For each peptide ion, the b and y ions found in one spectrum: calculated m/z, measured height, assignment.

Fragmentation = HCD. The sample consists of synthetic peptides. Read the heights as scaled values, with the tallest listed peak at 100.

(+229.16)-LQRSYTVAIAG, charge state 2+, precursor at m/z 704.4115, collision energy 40
m/z 147.076 intensité 16 [y2]; m/z 260.160 intensité 2 [y3]; m/z 343.254 intensité 9 [b1]; m/z 439.258 intensité 9 [b5(2+)]; m/z 471.313 intensité 8 [b2]; m/z 489.782 intensité 66 [b6(2+)]; m/z 531.314 intensité 5 [y6]; m/z 539.316 intensité 92 [b7(2+)]
m/z 574.835 intensité 100 [b8(2+)]; m/z 627.414 intensité 3 [b3]; m/z 631.377 intensité 15 [b9(2+)]; m/z 666.896 intensité 3 [b10(2+)]; m/z 714.446 intensité 2 [b4]; m/z 877.509 intensité 3 [b5]; m/z 937.510 intensité 1 [y9]; m/z 978.557 intensité 14 [b6]
m/z 1065.569 intensité 2 [y10]; m/z 1077.625 intensité 16 [b7]; m/z 1148.662 intensité 22 [b8]; m/z 1261.747 intensité 1 [b9]

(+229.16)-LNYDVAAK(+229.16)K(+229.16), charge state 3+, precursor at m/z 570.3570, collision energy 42
m/z 343.254 intensité 34 [b1]; m/z 367.270 intensité 3 [y2(2+)]; m/z 376.276 intensité 100 [y1]; m/z 402.789 intensité 6 [y3(2+)]; m/z 438.308 intensité 12 [y4(2+)]; m/z 457.297 intensité 22 [b2]; m/z 487.842 intensité 47 [y5(2+)]; m/z 545.355 intensité 7 [y6(2+)]
m/z 620.361 intensité 7 [b3]; m/z 626.887 intensité 10 [y7(2+)]; m/z 667.398 intensité 5 [b8(2+)]; m/z 683.908 intensité 21 [y8(2+)]; m/z 733.534 intensité 6 [y2]; m/z 735.387 intensité 58 [b4]; m/z 804.571 intensité 9 [y3]; m/z 834.456 intensité 13 [b5]
m/z 875.608 intensité 12 [y4]; m/z 905.493 intensité 10 [b6]; m/z 974.676 intensité 5 [y5]; m/z 976.530 intensité 8 [b7]; m/z 1089.703 intensité 6 [y6]

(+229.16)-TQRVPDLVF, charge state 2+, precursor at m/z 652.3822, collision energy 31
m/z 166.086 intensité 6 [y1]; m/z 265.155 intensité 5 [y2]; m/z 331.218 intensité 2 [b1]; m/z 357.727 intensité 2 [b4(2+)]; m/z 459.276 intensité 1 [b2]; m/z 463.766 intensité 100 [b6(2+)]; m/z 520.309 intensité 36 [b7(2+)]; m/z 569.843 intensité 66 [b8(2+)]
m/z 590.318 intensité 3 [y5]; m/z 615.378 intensité 4 [b3]; m/z 689.387 intensité 1 [y6]; m/z 714.446 intensité 3 [b4]; m/z 845.488 intensité 1 [y7]; m/z 926.526 intensité 8 [b6]; m/z 973.547 intensité 3 [y8]; m/z 1039.610 intensité 9 [b7]
m/z 1138.678 intensité 3 [b8]

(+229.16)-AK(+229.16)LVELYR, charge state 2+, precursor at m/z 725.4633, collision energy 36
m/z 175.119 intensité 100 [y1]; m/z 301.207 intensité 13 [b1]; m/z 338.182 intensité 9 [y2]; m/z 435.812 intensité 14 [b4(2+)]; m/z 451.266 intensité 46 [y3]; m/z 500.334 intensité 52 [b5(2+)]; m/z 556.876 intensité 47 [b6(2+)]; m/z 575.363 intensité 8 [y7(2+)]
m/z 580.309 intensité 7 [y4]; m/z 638.407 intensité 32 [b7(2+)]; m/z 658.465 intensité 19 [b2]; m/z 771.549 intensité 15 [b3]; m/z 792.461 intensité 13 [y6]; m/z 870.618 intensité 15 [b4]; m/z 999.660 intensité 44 [b5]; m/z 1112.744 intensité 23 [b6]
m/z 1149.719 intensité 11 [y7]

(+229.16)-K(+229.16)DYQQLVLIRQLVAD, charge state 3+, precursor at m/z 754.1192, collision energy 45
m/z 134.045 intensité 7 [y1]; m/z 205.082 intensité 7 [y2]; m/z 294.218 intensité 5 [b1(2+)]; m/z 351.731 intensité 100 [b2(2+)]; m/z 433.263 intensité 12 [b3(2+)]; m/z 497.292 intensité 35 [b4(2+)]; m/z 561.321 intensité 70 [b5(2+)]; m/z 587.428 intensité 4 [b1]
m/z 617.863 intensité 52 [b6(2+)]; m/z 667.398 intensité 32 [b7(2+)]; m/z 701.394 intensité 5 [y6]; m/z 702.455 intensité 11 [b2]; m/z 723.940 intensité 12 [b8(2+)]; m/z 780.482 intensité 4 [b9(2+)]; m/z 814.478 intensité 6 [y7]; m/z 858.532 intensité 2 [b10(2+)]
m/z 865.518 intensité 2 [b3]; m/z 927.562 intensité 9 [y8]; m/z 993.577 intensité 8 [b4]; m/z 1026.631 intensité 10 [y9]; m/z 1121.635 intensité 4 [b5]; m/z 1139.715 intensité 5 [y10]; m/z 1267.773 intensité 2 [y11]; m/z 1333.788 intensité 2 [b7]
m/z 1558.895 intensité 4 [y13]

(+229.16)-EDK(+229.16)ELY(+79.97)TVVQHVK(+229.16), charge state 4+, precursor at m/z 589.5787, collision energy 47
m/z 306.705 intensité 14 [y3(2+)]; m/z 359.213 intensité 6 [b1]; m/z 376.276 intensité 100 [y1]; m/z 416.252 intensité 10 [b3(2+)]; m/z 474.240 intensité 20 [b2]; m/z 475.344 intensité 72 [y2]; m/z 480.774 intensité 53 [b4(2+)]; m/z 537.316 intensité 53 [b5(2+)]
m/z 612.403 intensité 20 [y3]; m/z 658.831 intensité 34 [b6(2+)]; m/z 709.354 intensité 20 [b7(2+)]; m/z 740.462 intensité 4 [y4]; m/z 758.889 intensité 8 [b8(2+)]; m/z 808.423 intensité 2 [b9(2+)]; m/z 960.540 intensité 2 [b4]; m/z 1073.624 intensité 1 [b5]

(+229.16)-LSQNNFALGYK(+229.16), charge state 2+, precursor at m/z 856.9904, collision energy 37
m/z 343.254 intensité 83 [b1]; m/z 376.276 intensité 86 [y1]; m/z 430.286 intensité 44 [b2]; m/z 539.339 intensité 34 [y2]; m/z 558.345 intensité 31 [b3]; m/z 596.361 intensité 100 [y3]; m/z 672.388 intensité 38 [b4]; m/z 709.445 intensité 53 [y4]
m/z 780.482 intensité 50 [y5]; m/z 786.431 intensité 68 [b5]; m/z 927.550 intensité 22 [y6]; m/z 933.499 intensité 58 [b6]; m/z 1004.536 intensité 57 [b7]; m/z 1041.593 intensité 13 [y7]; m/z 1117.620 intensité 26 [b8]; m/z 1155.636 intensité 13 [y8]
m/z 1174.642 intensité 16 [b9]; m/z 1283.695 intensité 4 [y9]; m/z 1337.705 intensité 7 [b10]; m/z 1370.727 intensité 16 [y10]

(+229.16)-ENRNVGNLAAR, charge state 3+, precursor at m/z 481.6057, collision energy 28
m/z 175.119 intensité 50 [y1]; m/z 542.802 intensité 100 [y10(2+)]; m/z 599.331 intensité 100 [b9(2+)]; m/z 634.849 intensité 100 [b10(2+)]